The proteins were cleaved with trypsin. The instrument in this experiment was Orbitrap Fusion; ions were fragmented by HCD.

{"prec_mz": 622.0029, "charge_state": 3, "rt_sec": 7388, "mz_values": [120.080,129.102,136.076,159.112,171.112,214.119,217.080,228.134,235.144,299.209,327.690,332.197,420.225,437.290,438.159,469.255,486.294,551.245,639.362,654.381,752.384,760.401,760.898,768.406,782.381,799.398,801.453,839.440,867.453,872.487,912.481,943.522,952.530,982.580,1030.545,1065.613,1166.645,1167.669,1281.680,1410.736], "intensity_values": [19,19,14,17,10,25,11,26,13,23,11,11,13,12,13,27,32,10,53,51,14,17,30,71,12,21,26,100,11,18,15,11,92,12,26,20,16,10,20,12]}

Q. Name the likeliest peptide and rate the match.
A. IGGVQQDTILAEGLHFR[Label:13C(6)15N(4)] [0.99]

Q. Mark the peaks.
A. y(2) = 332.197, y(3) = 469.255, y(5) = 639.362, y(6) = 768.406, y(7) = 839.440, y(7)++ = 420.225, y(8) = 952.530, y(9) = 1065.613, y(10) = 1166.645, y(11) = 1281.680, b(2) = 171.112, b(3) = 228.134, b(8) = 799.398, b(9) = 912.481, y(13)-H2O++ = 760.401, y(13)-NH3++ = 760.898, y(16)-NH3++ = 867.453, b(8)-NH3 = 782.381, int. GGV = 214.119, int. DT = 217.080, immonium F = 120.080

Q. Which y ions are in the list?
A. y2, y3, y5, y6, y7, y8, y9, y10 and y11.

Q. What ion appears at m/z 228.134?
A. mz=228.134; ion=b(3); description=the first 3 residues (IGG), charge 1+